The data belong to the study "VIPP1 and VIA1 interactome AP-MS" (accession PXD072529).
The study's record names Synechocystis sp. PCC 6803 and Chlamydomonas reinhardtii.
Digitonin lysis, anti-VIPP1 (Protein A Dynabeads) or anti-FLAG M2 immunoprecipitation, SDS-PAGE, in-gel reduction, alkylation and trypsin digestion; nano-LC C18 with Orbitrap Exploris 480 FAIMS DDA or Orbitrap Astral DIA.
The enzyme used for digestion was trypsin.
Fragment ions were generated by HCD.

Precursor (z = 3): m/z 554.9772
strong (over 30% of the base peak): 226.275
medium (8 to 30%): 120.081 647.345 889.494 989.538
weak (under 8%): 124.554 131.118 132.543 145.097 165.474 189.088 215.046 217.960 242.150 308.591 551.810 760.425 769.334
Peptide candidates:
- LQTAFLTQIESQRK 90%
Elemental formula: C73H123N21O23
Calculated monoisotopic mass: 1661.9101 Da
Mass error: -0.2 ppm
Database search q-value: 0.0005
Source protein: Small ribosomal subunit protein uS3c (rps3, Q08365)
Position in protein: 571-584
Species: Chlamydomonas reinhardtii
Precursor neutral mass: 1661.910 Da
Labelled peaks:
imm F	120.081
b2	242.150
y9++	551.810
y5	647.345
y6	760.425
y8	989.538